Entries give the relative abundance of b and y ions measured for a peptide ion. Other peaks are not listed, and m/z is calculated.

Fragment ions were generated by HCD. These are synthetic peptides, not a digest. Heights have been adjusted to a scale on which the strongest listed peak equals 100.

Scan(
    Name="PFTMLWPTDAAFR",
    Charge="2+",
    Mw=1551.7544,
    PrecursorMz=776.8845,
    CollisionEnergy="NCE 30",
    mz=[777.389, 963.468, 346.176, 1076.552, 1308.641, 245.128, 477.217, 590.301, 464.262, 1207.593, 776.380, 680.336, 1455.709, 175.119, 579.289, 873.433, 322.187, 393.224],
    RelativeIntensity=[100, 59, 28, 22, 20, 18, 18, 15, 13, 11, 10, 3, 3, 3, 1, 1, 1, 1],
    ann=["y7", "y8", "b3", "y9", "y11", "b2", "b4", "b5", "y4", "y10", "b6", "y6", "y12", "y1", "y5", "b7", "y2", "y3"]
)

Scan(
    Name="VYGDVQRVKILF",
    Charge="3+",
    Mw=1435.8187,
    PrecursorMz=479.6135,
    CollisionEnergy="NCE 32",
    mz=[587.851, 279.170, 669.382, 166.086, 818.416, 903.577, 501.827, 263.139, 775.519, 559.340, 1002.646, 520.349, 435.187, 1174.694, 1117.673, 452.292],
    RelativeIntensity=[100, 73, 58, 45, 24, 21, 19, 15, 12, 8, 6, 6, 6, 6, 5, 3],
    ann=["y10++", "y2", "y11++", "y1", "b7", "y7", "y8++", "b2", "y6", "y9++", "y8", "y4", "b4", "y10", "y9", "y7++"]
)

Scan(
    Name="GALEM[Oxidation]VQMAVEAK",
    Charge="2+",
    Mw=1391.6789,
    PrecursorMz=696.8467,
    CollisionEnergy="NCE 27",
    mz=[776.397, 875.466, 1022.501, 347.193, 648.339, 1151.543, 218.150, 242.150, 517.298, 632.817, 446.261, 617.296, 576.275, 511.754, 147.113, 371.193, 518.228, 947.432, 1046.501, 745.355, 1264.628, 129.066],
    RelativeIntensity=[100, 79, 79, 72, 60, 55, 53, 47, 46, 43, 39, 23, 20, 20, 19, 19, 18, 10, 10, 8, 6, 4],
    ann=["y7", "y8", "y9", "y3", "y6", "y10", "y2", "b3", "y5", "y11++", "y4", "b6", "y10++", "y9++", "y1", "b4", "b5", "b9", "b10", "b7", "y11", "b2"]
)

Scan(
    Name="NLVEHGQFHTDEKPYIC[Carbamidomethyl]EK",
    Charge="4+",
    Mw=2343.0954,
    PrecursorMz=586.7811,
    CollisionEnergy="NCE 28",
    mz=[706.330, 630.293, 673.307, 228.134, 809.386, 710.332, 405.197, 582.283, 327.203, 533.766, 639.797, 641.803, 876.406, 744.025, 584.607, 147.113, 768.365, 704.318, 549.270, 712.333, 944.936, 469.244, 436.186, 733.337, 591.279, 531.759, 599.285, 925.453, 1009.457, 593.304, 473.891, 276.155],
    RelativeIntensity=[100, 36, 29, 28, 20, 20, 17, 13, 12, 9, 9, 8, 7, 7, 7, 5, 5, 5, 5, 4, 4, 4, 3, 3, 3, 2, 2, 2, 2, 1, 1, 1],
    ann=["y17+++", "y15+++", "y16+++", "b2", "y6", "y11++", "y6++", "b10++", "b3", "y8++", "b11++", "y10++", "y14++", "y18+++", "y14+++", "y1", "b13++", "b12++", "y4", "y5", "y15++", "y7++", "y3", "b18+++", "y9++", "b9++", "b15+++", "b8", "y16++", "b5", "y11+++", "y2"]
)